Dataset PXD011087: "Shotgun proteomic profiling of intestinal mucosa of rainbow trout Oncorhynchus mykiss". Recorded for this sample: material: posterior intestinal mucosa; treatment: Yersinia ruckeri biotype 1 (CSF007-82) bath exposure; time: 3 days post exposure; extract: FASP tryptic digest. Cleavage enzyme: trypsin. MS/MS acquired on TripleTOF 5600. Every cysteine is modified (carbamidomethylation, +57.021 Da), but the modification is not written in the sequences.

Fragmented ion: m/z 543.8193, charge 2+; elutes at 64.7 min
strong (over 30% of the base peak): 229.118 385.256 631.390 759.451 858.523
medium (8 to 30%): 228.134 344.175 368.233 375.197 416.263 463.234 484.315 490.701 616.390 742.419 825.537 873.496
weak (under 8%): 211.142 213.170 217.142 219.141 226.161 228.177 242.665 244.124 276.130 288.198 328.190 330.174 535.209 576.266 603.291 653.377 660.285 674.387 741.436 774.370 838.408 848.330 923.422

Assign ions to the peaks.
y2 288.20, y3 385.26, y4 484.32, y4++ 242.67, y5 631.39, y6 759.45, y7 858.52, b2 229.12, b3 328.19, y3-NH3 368.23, y6-NH3 742.42, int(PL) 211.14, int(VQ) 228.13

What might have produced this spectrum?
#1 DIVQFVPLR - 99%

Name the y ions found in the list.
y2, y3, y4, y5, y6 and y7.

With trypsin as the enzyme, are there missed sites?
No site was missed.